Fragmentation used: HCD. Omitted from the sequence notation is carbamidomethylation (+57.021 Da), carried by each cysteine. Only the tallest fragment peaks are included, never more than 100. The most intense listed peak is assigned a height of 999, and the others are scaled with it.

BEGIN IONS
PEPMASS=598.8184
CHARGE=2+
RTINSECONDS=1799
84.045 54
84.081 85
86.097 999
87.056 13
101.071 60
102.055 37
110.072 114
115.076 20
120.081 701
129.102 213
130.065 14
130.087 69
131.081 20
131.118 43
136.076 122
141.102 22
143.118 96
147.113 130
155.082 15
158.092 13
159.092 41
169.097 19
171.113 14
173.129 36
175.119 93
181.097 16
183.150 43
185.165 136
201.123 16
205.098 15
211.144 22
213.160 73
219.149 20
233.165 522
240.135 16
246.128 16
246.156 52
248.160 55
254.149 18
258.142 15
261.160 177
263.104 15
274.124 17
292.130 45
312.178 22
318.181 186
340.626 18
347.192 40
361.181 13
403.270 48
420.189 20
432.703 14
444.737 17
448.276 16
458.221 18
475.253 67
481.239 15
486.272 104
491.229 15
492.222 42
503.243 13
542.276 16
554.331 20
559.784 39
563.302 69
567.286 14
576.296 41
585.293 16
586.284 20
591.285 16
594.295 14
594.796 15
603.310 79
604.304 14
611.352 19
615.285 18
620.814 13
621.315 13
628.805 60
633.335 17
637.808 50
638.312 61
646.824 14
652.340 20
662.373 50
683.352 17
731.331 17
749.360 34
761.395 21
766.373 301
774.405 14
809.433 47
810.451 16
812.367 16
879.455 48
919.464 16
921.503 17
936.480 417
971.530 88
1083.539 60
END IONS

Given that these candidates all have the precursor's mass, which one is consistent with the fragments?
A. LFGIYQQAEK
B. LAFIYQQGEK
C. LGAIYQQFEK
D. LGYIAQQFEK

Choice A (LFGIYQQAEK). The matched b and y ions number 11 for A, 3 for B, 5 for C and 5 for D.

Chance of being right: 99%
Assignments:
immonium L/I	86.097
immonium F	120.081
a2	233.165
y8	936.480
y6	766.373
y1-H2O	129.102
b3	318.181
b2	261.160
y1	147.113
immonium Y	136.076
GI-CO internal	143.118
immonium K-NH3	84.081
y5	603.310
y1-NH3	130.087
y4	475.253
y9	1083.539
immonium Q	101.071
immonium E-H2O	84.045
y7	879.455
YQ internal	292.130
y3	347.192
immonium E	102.055
YQQ internal	420.189
y5-NH3	586.284
y4-NH3	458.221
y9^2	542.276
y5-H2O	585.293
YQQA internal	491.229
FG internal	205.098
y2-H2O	258.142
GI internal	171.113